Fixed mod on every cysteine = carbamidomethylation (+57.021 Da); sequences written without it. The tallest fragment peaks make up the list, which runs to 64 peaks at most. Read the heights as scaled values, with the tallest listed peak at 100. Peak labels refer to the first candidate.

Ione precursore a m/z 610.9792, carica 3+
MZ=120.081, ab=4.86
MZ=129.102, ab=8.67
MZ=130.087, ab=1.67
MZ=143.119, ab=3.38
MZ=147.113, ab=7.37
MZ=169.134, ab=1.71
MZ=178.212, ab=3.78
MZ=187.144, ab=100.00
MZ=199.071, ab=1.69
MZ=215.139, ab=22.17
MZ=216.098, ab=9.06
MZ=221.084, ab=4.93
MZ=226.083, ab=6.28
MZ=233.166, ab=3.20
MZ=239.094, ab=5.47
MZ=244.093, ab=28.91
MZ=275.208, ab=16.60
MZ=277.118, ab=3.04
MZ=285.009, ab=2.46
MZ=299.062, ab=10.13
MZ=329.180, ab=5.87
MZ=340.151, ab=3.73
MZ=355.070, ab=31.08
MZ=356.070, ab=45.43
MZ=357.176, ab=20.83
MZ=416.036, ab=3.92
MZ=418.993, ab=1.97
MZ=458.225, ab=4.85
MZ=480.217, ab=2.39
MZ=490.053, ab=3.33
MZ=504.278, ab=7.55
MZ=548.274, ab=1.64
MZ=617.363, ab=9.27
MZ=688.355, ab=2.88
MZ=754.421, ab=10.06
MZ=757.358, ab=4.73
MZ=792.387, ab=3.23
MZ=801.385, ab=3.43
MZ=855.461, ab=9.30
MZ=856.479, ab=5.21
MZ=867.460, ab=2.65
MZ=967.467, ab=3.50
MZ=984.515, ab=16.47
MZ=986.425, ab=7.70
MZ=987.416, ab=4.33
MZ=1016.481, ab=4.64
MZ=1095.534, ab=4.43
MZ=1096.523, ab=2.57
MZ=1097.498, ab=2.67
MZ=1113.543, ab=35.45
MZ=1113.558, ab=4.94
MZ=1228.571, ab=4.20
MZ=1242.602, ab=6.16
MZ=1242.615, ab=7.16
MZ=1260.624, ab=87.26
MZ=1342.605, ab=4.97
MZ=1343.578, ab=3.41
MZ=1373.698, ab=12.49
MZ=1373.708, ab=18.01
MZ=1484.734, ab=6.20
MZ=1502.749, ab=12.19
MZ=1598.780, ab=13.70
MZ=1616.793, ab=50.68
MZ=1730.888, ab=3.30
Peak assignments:
| m/z | ion |
|---|---|
| 147.11 | y1 |
| 275.21 | y2 |
| 504.28 | y4 |
| 617.36 | y5 |
| 754.42 | y6 |
| 984.52 | y8 |
| 1113.56 | y9 |
| 1260.62 | y10 |
| 1373.71 | y11 |
| 1502.75 | y12 |
| 1616.79 | y13 |
| 215.14 | b2 |
| 329.18 | b3 |
| 458.23 | b4 |
| 129.10 | y1-H2O |
| 130.09 | y1-NH3 |
| 1096.52 | y9-NH3 |
| 548.27 | y9-H2O++ |
| 1242.62 | y10-H2O |
| 1484.73 | y12-H2O |
| 1598.78 | y13-H2O |
| 187.14 | a2 |
| 216.10 | internal NE-CO |
| 226.08 | internal NE-H2O |
| 244.09 | internal NE |
| 277.12 | internal FE |
| 357.18 | internal LNE |
| 120.08 | imm F |
Candidates:
1) TLNEIFEETHLNDKK | 0.99
Chemical formula: C80H127N21O28; Monoisotopic mass: 1829.9159 Da; Explained intensity: 65%; Cleavages seen: 11 of 14; Taxon: Trichoplusia ni; Observed mass: 1829.916 Da

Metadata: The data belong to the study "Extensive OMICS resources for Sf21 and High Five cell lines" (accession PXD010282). Organisms in this study: Spodoptera frugiperda and Trichoplusia ni. The sample: strain: High Five; material: cells; extract: tryptic peptides, high pH reversed-phase prefractionated; method: MaxQuant Andromeda peak list, HCD FTMS. Proteolysis: trypsin. Fragment peaks have been charge-reduced to 1+ wherever their charge could be determined.